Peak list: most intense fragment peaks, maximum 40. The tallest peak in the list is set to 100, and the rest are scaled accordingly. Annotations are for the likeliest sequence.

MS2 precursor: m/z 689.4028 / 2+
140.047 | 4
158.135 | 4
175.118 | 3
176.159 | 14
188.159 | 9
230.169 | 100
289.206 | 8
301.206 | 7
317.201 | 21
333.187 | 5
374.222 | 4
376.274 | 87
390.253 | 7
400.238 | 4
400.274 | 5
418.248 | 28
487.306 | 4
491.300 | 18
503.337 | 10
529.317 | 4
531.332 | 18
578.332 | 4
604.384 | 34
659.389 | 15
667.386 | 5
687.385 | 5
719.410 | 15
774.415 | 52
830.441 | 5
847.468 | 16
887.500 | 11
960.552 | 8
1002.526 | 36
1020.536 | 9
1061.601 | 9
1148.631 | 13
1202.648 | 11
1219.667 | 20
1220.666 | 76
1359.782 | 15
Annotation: cleaved tag (230.169), a1 (289.206), b1 (317.201), y1 (376.274), a2 (390.253), b2-H2O (400.238), b2 (418.248), y2 (491.300), a3 (503.337), b3 (531.332), y3 (604.384), b4 (659.389), y4 (719.410), b5 (774.415), y5-NH3 (830.441), y5 (847.468), b6 (887.500), y6 (960.552), b7 (1002.526), y7 (1061.601)
What it could be:
#1 (tmt)-STIQDIDK(tmt), 0.99
PTMs: a TMT 6/10/11-plex tag on the N-terminus and a TMT 6/10/11-plex tag on K8
Calculated monoisotopic mass: 1376.7917 Da
Precursor error: -0.5 ppm
Explained intensity: 70%
Bond coverage: 7 of 7
From protein: Gamma-aminobutyric acid receptor-associated protein-like 2 (NEMVEDRAFT_v1g181063, A7RRA1)
Measured neutral mass: 1376.791 Da

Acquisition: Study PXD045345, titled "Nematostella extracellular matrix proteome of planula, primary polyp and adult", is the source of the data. The biological source of the sample is Nematostella vectensis. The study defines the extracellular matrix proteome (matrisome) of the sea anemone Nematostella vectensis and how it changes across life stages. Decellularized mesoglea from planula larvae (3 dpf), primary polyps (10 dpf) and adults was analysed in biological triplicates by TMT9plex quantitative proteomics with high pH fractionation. The digest was prepared with trypsin. Recorded on Q Exactive.